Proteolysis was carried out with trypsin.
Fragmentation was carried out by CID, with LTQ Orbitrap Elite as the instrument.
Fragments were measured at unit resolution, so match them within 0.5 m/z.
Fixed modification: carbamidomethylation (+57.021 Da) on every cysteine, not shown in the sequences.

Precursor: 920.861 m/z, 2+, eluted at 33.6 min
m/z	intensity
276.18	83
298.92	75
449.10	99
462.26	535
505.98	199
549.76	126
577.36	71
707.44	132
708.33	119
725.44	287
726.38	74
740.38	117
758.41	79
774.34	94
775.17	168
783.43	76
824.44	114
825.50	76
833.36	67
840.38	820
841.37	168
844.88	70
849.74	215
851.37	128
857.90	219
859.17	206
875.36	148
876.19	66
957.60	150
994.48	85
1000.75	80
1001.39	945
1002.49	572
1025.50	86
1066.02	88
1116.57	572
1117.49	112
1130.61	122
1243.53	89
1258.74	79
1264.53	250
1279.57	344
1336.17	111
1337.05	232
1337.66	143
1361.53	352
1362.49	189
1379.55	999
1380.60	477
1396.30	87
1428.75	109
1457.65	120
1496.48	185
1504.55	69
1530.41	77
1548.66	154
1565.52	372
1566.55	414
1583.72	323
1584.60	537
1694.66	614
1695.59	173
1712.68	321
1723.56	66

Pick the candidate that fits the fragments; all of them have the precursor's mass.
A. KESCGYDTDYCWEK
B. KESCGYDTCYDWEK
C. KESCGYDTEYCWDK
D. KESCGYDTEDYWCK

Candidate B: KESCGYDTCYDWEK. Ion matches (b and y): 15 for A, 18 for B, 10 for C and 10 for D.

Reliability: 0.98
Assigned peaks: 276.18 -> y2, 462.26 -> y3, 577.36 -> y4, 740.38 -> y5, 1001.39 -> y7, 1116.57 -> y8, 1279.57 -> y9, 1496.48 -> y11, 1583.72 -> y12, 1712.68 -> y13, 725.44 -> b6, 840.38 -> b7, 1264.53 -> b10, 1379.55 -> b11, 1565.52 -> b12, 1694.66 -> b13, 549.76 -> y8-18^2, 707.44 -> b6-18, 1361.53 -> b11-18, 1548.66 -> b12-17, 726.38 -> b6 iso1, 841.37 -> b7 iso1, 1002.49 -> y7 iso1, 1117.49 -> y8 iso1, 1380.60 -> b11 iso1, 1695.59 -> b13 iso1